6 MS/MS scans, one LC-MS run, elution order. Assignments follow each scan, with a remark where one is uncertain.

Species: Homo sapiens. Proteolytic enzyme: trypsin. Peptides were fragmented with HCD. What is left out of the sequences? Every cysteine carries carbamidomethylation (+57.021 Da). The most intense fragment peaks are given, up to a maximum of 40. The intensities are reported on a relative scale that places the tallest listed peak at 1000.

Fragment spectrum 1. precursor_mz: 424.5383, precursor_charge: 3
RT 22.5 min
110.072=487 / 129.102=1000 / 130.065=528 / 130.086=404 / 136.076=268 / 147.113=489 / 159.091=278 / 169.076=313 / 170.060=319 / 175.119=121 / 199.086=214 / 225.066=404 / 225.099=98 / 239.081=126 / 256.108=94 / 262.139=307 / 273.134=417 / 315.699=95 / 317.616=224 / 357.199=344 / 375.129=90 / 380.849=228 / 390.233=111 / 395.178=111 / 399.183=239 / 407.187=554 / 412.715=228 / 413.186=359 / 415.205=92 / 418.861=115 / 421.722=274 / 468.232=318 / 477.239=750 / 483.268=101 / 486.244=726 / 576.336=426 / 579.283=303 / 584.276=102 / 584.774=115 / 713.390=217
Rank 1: NWEEHSVKDK
Estimated probability: 99%
Next best: -
Marked peaks: 110.072 [H immonium], 129.102 [y1-H2O], 130.086 [y1-NH3], 147.113 [y1], 159.091 [W immonium], 225.099 [int(HS)], 262.139 [y2], 273.134 [a2], 357.199 [y6^2], 390.233 [y3], 412.715 [y7-H2O^2], 418.861 [p-NH3^3], 421.722 [y7^2], 477.239 [y8-H2O^2], 486.244 [y8^2], 576.336 [y5], 579.283 [y9^2], 713.390 [y6]

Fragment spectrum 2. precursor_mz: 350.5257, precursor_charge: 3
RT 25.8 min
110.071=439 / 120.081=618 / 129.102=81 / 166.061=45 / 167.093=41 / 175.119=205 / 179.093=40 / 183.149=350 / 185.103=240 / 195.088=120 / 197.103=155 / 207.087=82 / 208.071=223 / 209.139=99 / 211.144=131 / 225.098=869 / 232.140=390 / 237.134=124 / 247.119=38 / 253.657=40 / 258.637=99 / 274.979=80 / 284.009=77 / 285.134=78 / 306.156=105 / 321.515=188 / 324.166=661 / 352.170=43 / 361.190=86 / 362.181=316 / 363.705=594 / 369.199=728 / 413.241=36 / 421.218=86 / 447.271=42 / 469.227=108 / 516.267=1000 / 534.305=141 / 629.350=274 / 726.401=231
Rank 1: SHVPIFHGR
Estimated probability: 99%
Next best: -
Marked peaks: 110.071 [H immonium], 120.081 [F immonium], 167.093 [int(HG-CO)], 175.119 [y1], 183.149 [int(PI-CO)], 185.103 [y3^2], 195.088 [int(HG)], 197.103 [a2], 207.087 [b2-H2O], 209.139 [int(HV-CO)], 211.144 [int(PI)], 225.098 [b2], 232.140 [y2], 237.134 [int(HV)], 258.637 [y4^2], 285.134 [int(FH)], 306.156 [b3-H2O], 321.515 [y8^3], 324.166 [b3], 352.170 [y3-NH3], 363.705 [y6^2], 369.199 [y3], 413.241 [y7^2], 421.218 [b4], 447.271 [int(HVPI)], 516.267 [y4], 534.305 [b5], 629.350 [y5], 726.401 [y6]

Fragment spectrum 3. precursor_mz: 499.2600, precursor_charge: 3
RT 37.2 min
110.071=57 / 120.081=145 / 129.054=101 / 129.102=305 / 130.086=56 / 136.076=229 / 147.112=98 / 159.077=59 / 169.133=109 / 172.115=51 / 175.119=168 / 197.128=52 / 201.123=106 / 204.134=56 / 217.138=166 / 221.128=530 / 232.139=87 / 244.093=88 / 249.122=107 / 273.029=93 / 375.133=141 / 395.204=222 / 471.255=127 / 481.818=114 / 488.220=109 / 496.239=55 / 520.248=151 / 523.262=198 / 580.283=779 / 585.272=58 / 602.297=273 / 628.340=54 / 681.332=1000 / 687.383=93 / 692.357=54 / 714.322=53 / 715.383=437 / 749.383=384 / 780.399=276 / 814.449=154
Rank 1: KVNEMIVTGQYGR picked at isotope +1
Estimated probability: 90%
Next best: -
Marked peaks: 136.076 [Y immonium], 159.077 [int(TG)], 175.119 [y1], 201.123 [int(VT)], 232.139 [y2], 244.093 [int(NE)], 375.133 [int(NEM)], 395.204 [y3], 471.255 [b4], 488.220 [int(NEMI)], 523.262 [y4], 580.283 [y5], 585.272 [b5-NH3], 602.297 [b5], 681.332 [y6], 687.383 [a6], 715.383 [b6], 780.399 [y7], 814.449 [b7]

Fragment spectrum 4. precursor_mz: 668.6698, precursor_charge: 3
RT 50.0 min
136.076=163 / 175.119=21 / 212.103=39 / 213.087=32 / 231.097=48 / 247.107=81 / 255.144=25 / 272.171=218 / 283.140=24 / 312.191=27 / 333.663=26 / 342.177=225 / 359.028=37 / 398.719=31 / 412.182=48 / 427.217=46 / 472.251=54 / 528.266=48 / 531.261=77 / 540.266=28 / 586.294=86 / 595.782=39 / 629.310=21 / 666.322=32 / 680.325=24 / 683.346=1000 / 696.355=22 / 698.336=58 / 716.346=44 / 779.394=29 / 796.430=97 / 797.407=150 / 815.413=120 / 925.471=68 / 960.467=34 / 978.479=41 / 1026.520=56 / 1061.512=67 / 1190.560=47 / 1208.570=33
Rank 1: TPLTDTSVYTELPNAEPR
Estimated probability: 98%
Next best: -
Marked peaks: 136.076 [Y immonium], 175.119 [y1], 212.103 [int(PN)], 213.087 [int(TE-H2O)], 231.097 [int(TE)], 255.144 [y2-NH3], 272.171 [y2], 283.140 [int(PNA)], 312.191 [b3], 333.663 [y6-NH3^2], 342.177 [y6^2], 398.719 [y7^2], 412.182 [int(PNAE)], 427.217 [int(PLTD)], 472.251 [y4], 528.266 [b5], 586.294 [y5], 629.310 [b6], 666.322 [y6-NH3], 683.346 [y6], 698.336 [b7-H2O], 716.346 [b7], 796.430 [y7], 797.407 [b8-H2O], 815.413 [b8], 925.471 [y8], 960.467 [b9-H2O], 978.479 [b9], 1026.520 [y9], 1061.512 [b10-H2O], 1190.560 [b11-H2O], 1208.570 [b11]

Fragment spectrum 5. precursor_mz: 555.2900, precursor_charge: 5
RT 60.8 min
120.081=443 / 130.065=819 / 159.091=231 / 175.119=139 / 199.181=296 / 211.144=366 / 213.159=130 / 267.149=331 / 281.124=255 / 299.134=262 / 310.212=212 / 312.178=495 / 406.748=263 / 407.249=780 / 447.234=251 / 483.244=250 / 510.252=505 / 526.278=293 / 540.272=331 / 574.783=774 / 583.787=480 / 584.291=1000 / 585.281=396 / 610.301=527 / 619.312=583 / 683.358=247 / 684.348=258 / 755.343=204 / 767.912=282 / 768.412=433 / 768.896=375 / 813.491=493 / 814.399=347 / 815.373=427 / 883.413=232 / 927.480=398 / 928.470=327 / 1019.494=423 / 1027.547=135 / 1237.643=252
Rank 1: GSRPHSLTGWSAPSNPLVIMVTGNHR picked at isotope +1
Estimated probability: 90%
Next best: -
Marked peaks: 159.091 [W immonium], 175.119 [y1], 211.144 [int(PL)], 213.159 [int(LV)], 281.124 [int(PSN-H2O)], 299.134 [int(PSN)], 310.212 [int(PLV)], 312.178 [y2], 447.234 [b9^2], 483.244 [y4], 526.278 [y24^5], 540.272 [b10^2], 574.783 [b11-H2O^2], 583.787 [b11^2], 584.291 [y5], 610.301 [b12-H2O^2], 619.312 [b12^2], 683.358 [y6], 767.912 [y14^2], 768.412 [y14^2 13C], 814.399 [y7], 927.480 [y8]

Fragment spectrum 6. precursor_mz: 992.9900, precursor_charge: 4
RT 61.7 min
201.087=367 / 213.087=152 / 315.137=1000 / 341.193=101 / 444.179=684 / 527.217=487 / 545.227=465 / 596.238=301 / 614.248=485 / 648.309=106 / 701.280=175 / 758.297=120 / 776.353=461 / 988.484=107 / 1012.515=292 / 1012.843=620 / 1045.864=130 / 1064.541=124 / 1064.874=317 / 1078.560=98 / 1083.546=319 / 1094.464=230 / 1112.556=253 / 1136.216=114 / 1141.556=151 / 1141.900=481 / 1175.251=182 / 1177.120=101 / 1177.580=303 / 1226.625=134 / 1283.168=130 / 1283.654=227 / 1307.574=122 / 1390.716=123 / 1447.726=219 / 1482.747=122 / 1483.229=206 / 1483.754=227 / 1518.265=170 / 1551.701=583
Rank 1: MIAETSSGGVAANDVIVHITLHSLPFGGVGNSGMGSYHGK picked at isotope +1
Estimated probability: 80%
Next best: MIAETSSGGVAAN[Deamidated]DVIVHITLHSLPFGGVGNSGMGSYHGK - 10%
Marked peaks, taking the likeliest candidate: 341.193 [y3], 648.309 [y6], 776.353 [y16^2], 988.484 [p-NH3^4], 1012.515 [y30^3], 1012.843 [y30^3 13C], 1064.541 [y32^3], 1064.874 [y32^3 13C], 1083.546 [y33^3], 1094.464 [y11], 1112.556 [y34^3], 1141.556 [y35^3], 1141.900 [y35^3 13C], 1175.251 [y36^3], 1226.625 [y24^2], 1283.168 [y25^2], 1307.574 [y14], 1482.747 [y29^2], 1518.265 [y30^2], 1551.701 [y16]